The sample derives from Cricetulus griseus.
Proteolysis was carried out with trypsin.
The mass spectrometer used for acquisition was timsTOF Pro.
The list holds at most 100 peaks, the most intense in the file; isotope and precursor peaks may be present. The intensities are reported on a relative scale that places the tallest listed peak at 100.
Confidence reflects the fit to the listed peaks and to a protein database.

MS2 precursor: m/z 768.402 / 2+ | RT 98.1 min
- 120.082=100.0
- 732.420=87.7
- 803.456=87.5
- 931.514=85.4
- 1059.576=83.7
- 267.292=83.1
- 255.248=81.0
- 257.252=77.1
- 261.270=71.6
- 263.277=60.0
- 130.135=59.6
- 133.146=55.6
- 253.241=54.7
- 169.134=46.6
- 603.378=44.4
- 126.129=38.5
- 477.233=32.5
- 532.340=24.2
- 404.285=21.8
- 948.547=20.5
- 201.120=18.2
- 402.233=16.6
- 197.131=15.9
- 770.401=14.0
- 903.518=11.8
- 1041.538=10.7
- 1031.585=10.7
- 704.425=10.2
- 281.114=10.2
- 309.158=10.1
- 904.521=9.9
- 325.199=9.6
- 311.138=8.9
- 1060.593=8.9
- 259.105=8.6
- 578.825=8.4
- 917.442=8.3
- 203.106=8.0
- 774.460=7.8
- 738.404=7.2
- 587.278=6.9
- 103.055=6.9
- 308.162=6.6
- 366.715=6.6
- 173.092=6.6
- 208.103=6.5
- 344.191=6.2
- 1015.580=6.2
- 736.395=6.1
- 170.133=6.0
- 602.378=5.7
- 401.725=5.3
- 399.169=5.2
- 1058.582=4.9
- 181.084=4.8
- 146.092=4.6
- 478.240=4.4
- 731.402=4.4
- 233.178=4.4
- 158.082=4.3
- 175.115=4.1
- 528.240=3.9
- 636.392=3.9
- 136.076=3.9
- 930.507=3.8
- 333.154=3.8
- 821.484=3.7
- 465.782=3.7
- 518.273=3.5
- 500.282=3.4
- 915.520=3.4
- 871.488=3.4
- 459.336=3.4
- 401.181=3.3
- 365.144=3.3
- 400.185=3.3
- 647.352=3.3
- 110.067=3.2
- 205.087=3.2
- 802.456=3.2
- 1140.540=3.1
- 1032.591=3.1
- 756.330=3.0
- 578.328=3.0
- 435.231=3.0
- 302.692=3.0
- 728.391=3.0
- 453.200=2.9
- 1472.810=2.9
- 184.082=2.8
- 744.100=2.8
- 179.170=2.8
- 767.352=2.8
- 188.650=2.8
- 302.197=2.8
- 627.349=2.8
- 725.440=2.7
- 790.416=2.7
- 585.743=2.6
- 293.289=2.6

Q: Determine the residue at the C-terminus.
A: The residue is aspartate (D).

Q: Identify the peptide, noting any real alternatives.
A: (tmtpro)-VQAEAQQPVFD
P(correct): 99%
Other candidates: -

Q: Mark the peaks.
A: 120.082 [Imm-F], 732.420 [b4], 803.456 [b5], 931.514 [b6], 1059.576 [b7], 130.135 [tag reporter], 133.146 [tag reporter], 603.378 [b3], 126.129 [tag reporter], 477.233 [y4], 532.340 [b2], 404.285 [b1], 903.518 [a6], 1031.585 [a7], 704.425 [a4], 281.114 [y2], 904.521 [a6 isotope], 587.278 [y5-H2O], 478.240 [y4 isotope], 400.185 [internal-QAEA], 1032.591 [a7 isotope]

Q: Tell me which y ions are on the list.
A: y2 and y4.

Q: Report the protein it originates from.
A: Plectin (LOC113834516, A0A8C2MMF7), residues 1282 to 1292.

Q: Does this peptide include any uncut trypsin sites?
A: No site was missed.